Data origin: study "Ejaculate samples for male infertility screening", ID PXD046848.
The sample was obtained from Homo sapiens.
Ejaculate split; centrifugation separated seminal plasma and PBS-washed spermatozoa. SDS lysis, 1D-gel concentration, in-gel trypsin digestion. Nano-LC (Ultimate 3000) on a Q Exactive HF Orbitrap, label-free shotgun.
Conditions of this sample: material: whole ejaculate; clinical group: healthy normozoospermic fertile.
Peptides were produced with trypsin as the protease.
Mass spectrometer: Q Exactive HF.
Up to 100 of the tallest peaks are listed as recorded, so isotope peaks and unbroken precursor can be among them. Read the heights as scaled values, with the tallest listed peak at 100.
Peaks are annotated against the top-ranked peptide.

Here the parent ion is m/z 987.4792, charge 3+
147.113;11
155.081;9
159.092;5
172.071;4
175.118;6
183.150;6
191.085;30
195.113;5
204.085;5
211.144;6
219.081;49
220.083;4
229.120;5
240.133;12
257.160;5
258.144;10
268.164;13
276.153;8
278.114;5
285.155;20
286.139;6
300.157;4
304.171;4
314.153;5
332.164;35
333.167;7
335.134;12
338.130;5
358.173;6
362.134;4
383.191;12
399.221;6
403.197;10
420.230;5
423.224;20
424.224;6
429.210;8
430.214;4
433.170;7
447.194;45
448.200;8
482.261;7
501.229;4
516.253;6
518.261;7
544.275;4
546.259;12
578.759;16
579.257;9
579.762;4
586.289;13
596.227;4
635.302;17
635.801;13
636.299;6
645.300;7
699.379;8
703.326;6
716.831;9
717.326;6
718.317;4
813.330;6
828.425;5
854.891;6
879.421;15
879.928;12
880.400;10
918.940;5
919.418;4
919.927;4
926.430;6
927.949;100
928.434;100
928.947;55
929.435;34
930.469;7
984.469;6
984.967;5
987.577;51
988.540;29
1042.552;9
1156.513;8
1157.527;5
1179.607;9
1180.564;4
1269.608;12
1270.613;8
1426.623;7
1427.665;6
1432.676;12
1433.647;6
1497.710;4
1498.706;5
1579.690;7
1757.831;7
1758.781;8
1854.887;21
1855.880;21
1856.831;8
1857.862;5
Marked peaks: 147.113 is y1 +K | 276.153 is y2 +E | 423.224 is y3 +F | 586.289 is y4 +Y | 699.379 is y5 +L | 828.425 is y6 +E | 1042.552 is y8 +LT | 1179.607 is y9 +H | 1497.710 is y12 +ASC[+57.0215] | 1757.831 is y14 +PY | 879.421 is y14++ | 1854.887 is y15 +P | 927.949 is y15++ | 984.469 is y16++ +L | 219.081 is b2 +M[+15.9949]A | 332.164 is b3 +L | 447.194 is b4 +D | 546.259 is b5 +V | 880.400 is b8 +YNG | 1269.608 is b22++ | 258.144 is y2-H2O | 918.940 is y15-H2O++ | 919.418 is y15-NH3++ | 155.081 is b2-CH4SO | 314.153 is b3-H2O | 482.261 is b5-CH4SO | 191.085 is a2 | 304.171 is a3 | 172.071 is internal NG | 183.150 is internal LP-CO | 195.113 is internal PP | 211.144 is internal LP | 229.120 is internal LD | 278.114 is internal YN | 285.155 is internal NGL | 300.157 is internal ALD | 335.134 is internal YNG | 424.224 is internal LYF | 220.083 is b2 iso1 | 333.167 is b3 iso1 | 448.200 is b4 iso1 | 879.928 is y14++ iso1 | 919.927 is y15-NH3++ iso1 | 984.967 is y16++ iso1 | 1498.706 is y12 iso1 | 1855.880 is y15 iso1
Candidate peptides:
1. M[+15.9949]ALDVYNGLLPPYASC[+57.0215]HLTELYFEK [very high, 99%]
Chemical formula: C136H202N30O40S2 | Precursor error: +0.7 ppm | Share of listed intensity explained: 50% | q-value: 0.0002 | Observed mass: 2959.416 Da | Peptide ends: one end was not made by the enzyme | Order taken from the database: M1-A2, Y6-G8, P12-Y13, A14-C16, L18-T19